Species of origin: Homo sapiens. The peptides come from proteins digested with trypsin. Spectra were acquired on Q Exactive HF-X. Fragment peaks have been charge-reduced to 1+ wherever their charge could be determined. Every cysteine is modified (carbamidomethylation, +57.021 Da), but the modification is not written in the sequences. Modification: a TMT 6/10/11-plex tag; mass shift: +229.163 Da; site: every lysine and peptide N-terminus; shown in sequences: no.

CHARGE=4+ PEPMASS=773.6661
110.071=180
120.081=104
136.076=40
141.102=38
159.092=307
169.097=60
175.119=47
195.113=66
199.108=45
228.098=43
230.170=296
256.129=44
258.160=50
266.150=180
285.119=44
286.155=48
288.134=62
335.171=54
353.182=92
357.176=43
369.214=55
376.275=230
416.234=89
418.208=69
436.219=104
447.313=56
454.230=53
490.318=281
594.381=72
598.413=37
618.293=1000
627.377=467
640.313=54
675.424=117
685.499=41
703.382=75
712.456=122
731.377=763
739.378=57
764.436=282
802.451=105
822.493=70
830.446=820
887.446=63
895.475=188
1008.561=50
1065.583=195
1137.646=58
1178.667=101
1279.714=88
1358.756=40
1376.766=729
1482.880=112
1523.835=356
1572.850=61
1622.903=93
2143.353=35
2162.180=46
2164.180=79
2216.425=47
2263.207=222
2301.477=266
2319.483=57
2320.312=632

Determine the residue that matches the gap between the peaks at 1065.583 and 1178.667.
The spacing of 113.084 matches leucine or isoleucine (L/I), whose residue mass is 113.084.

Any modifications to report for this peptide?
None.

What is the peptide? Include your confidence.
ADSDIVPPASTWVFPTLGIMHHNK, secure

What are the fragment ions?
110.071 -> immonium H | 120.081 -> immonium F | 141.102 -> int PA-CO | 159.092 -> immonium W | 169.097 -> int PA | 195.113 -> int PP | 199.108 -> int PT | 230.170 -> whole tag | 256.129 -> int PAS | 258.160 -> int WV-CO | 266.150 -> int PPA | 286.155 -> int WV | 288.134 -> int TW | 353.182 -> int PPAS | 357.176 -> int PAST | 369.214 -> int PTLG | 376.275 -> y(1) | 416.234 -> b(2) | 454.230 -> int PPAST | 490.318 -> y(2) | 618.293 -> b(4) | 627.377 -> y(3) | 640.313 -> int PPASTW | 703.382 -> a(5) | 731.377 -> b(5) | 764.436 -> y(4) | 802.451 -> a(6) | 830.446 -> b(6) | 895.475 -> y(5) | 1008.561 -> y(6) | 1065.583 -> y(7) | 1178.667 -> y(8) | 1279.714 -> y(9) | 1358.756 -> y(10)-H2O | 1376.766 -> y(10) | 1523.835 -> y(11) | 1622.903 -> y(12)

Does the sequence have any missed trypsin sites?
No.

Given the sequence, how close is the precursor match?
The error is -0.4 ppm relative to the theoretical m/z of 773.6664.

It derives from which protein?
Elongation factor 1-gamma (EEF1G, P26641), residues 102 to 125.

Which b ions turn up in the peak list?
b2, b4, b5 and b6.